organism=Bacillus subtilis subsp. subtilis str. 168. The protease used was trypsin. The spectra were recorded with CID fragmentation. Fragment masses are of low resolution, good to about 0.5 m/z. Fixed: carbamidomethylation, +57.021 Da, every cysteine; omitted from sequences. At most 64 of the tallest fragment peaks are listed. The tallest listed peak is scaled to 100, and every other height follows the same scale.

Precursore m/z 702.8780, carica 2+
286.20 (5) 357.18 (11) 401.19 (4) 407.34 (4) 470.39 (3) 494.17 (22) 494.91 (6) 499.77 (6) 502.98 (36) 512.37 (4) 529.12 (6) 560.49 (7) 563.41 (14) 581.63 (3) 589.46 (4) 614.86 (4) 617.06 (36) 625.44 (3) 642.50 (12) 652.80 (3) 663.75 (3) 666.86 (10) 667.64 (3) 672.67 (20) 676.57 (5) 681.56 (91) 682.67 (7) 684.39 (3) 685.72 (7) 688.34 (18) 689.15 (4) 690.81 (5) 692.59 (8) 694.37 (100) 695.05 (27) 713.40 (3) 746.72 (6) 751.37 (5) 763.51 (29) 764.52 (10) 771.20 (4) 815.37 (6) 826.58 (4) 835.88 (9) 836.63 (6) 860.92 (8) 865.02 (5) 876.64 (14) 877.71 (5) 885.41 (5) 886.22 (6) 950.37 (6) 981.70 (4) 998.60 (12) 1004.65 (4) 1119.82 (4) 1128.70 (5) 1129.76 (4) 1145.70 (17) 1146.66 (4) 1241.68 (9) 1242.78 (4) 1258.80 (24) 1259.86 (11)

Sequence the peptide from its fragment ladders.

The precursor has m/z 702.8780 and charge 2+, which gives a neutral mass of 1403.741 Da.

y ladder as read from the C-terminus, with water plus a proton (19.018) as the base:
y 407.34: +388.32 = unidentified residues
y 563.41: +156.07 = R
y 692.59: +129.18 = E
y 763.51: +70.92 = A
y 876.64: +113.13 = L/I
y 1004.65: +128.01 = K/Q
y 1119.82: +115.17 = D
Gap from the last y ion to MH+: 284.93 = a gap, perhaps E + R, or V + W

The b series is read from the N-terminus and starts from a proton (1.007):
b2 286.20: +285.19 = a gap, perhaps E + R, or V + W
b3 401.19: +114.99 = D
b5 642.50: +241.31 = a gap, perhaps K/Q + L/I
b6 713.40: +70.90 = A
b8 998.60: +285.20 = a gap, perhaps E + R, or V + W
b9 1145.70: +147.10 = F
b10 1258.80: +113.10 = L/I
Delta mass, final b ion to full peptide (MH+ minus water): 127.94 = K/Q

Partial sequence: (285.19 Da)D(K/Q)LAERFL(K/Q). L = Leu or Ile.

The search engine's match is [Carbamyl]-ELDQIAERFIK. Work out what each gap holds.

285.19 = [Carbamyl]-EL (calculated 285.132)
Whole peptide: calculated 1403.741 Da, measured 1403.741.

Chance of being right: 0.90
Fragment ions: 694.37 -> p-H2O 2+ | 502.98 -> y8 2+ | 617.06 -> y10 2+ | 763.51 -> y6 | 1258.80 -> b10 | 1145.70 -> b9 | 876.64 -> y7 | 563.41 -> y4 | 998.60 -> b8 | 642.50 -> b5 | 1259.86 -> b10 isotope | 764.52 -> y6 isotope | 1241.68 -> b10-NH3 | 692.59 -> y5 | 560.49 -> y9 2+ | 1128.70 -> b9-NH3 | 286.20 -> b2 | 877.71 -> y7 isotope | 1119.82 -> y9 | 1242.78 -> b10-NH3 isotope | 1146.66 -> b9 isotope | 1004.65 -> y8 | 401.19 -> b3 | 407.34 -> y3 | 512.37 -> b4-NH3 | 1129.76 -> b9-NH3 isotope | 625.44 -> b5-NH3 | 713.40 -> b6